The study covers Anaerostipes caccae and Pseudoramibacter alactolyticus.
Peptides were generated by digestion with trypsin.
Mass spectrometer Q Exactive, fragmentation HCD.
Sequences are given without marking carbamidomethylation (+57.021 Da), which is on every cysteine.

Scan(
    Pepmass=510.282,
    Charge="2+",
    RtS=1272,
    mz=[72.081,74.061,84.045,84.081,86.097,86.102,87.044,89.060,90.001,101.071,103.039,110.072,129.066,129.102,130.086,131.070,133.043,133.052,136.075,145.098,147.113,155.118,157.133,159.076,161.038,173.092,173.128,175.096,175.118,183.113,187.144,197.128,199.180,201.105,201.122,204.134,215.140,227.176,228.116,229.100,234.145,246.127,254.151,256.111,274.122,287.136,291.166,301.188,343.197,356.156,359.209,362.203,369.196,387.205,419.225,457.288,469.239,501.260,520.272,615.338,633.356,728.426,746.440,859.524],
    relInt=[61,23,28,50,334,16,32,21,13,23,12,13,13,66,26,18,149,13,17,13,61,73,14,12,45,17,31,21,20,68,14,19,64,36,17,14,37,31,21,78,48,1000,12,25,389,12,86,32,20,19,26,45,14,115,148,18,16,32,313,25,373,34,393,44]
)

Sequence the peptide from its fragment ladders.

Precursor (2+) at m/z 510.282: neutral mass 1018.549 Da.

We read the y series from the C-terminus, starting from water plus a proton (19.018):
y1 147.113: +128.095 = K
y2 234.145: +87.032 = S
y3 291.166: +57.021 = G
y4 362.203: +71.037 = A
y5 419.225: +57.022 = G
y6 520.272: +101.047 = T
y7 633.356: +113.084 = L/I
y8 746.440: +113.084 = L/I
y9 859.524: +113.084 = L/I
Going from the last y ion to the whole peptide (MH+): 160.03 = C(+57.02)

The b series is read from the N-terminus and starts from a proton (1.007):
b2 274.122: +273.115 = a gap that fits C(+57.02) + L/I, or S + W (order open)
b3 387.205: +113.083 = L/I

So the match is CLIITGAGSK, and its mass works out to 1018.548 Da. Caveat: nothing in these steps tells L from I.

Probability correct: 99%
Fragment matches: a_2 = 246.13, y_8 = 746.44, b_2 = 274.12, y_7 = 633.36, imm(L/I) = 86.10, y_6 = 520.27, a_1 = 133.04, y_5 = 419.23, b_3 = 387.21, y_3 = 291.17, y_1-H2O = 129.10, internal LI-CO = 199.18, y_1 = 147.11, imm(K-NH3) = 84.08, y_2 = 234.15, y_4 = 362.20, y_9 = 859.52, internal IT = 215.14, y_8-H2O = 728.43, internal LI = 227.18, a_3 = 359.21, y_1-NH3 = 130.09, b_2-H2O = 256.11, internal GA-CO = 101.07, imm(T) = 74.06, internal ITGA = 343.20, internal IT-H2O = 197.13, internal IT-CO = 187.14, b_3-H2O = 369.20, internal GA = 129.07, internal TG = 159.08, internal TGAG = 287.14